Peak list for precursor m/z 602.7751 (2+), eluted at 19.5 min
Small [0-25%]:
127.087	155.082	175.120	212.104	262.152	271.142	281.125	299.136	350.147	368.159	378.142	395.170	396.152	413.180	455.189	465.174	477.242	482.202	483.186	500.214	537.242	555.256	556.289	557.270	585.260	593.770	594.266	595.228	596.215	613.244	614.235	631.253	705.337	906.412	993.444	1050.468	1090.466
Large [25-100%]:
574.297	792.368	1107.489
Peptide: PGGSNSMPSQSR [confident, 99%]
Modified residues: none | Monoisotopic mass: 1203.5302 Da | Precursor mass error: +4.5 ppm | Protein: Protein Smaug homolog 2 (SAMD4B, Q5PRF9) | Residues: 623-634
Matched peaks: y1 175.120, y2 262.152, y4 477.242, y5 574.297, y6 705.337, y7 792.368, y8 906.412, y9 993.444, y10 1050.468, y11 1107.489, b2 155.082, b3 212.104, b4 299.136, b5 413.180, b6 500.214, b7 631.253, y5-H2O 556.289, y5-NH3 557.270, y11-NH3 1090.466, b4-H2O 281.125, b5-H2O 395.170, b5-NH3 396.152, b6-H2O 482.202, b6-NH3 483.186, b7-H2O 613.244, a2 127.087, a4 271.142, precursor-H2O²⁺ 593.770, precursor-NH3²⁺ 594.266

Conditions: Sample species: Homo sapiens. Peptides were fragmented with HCD.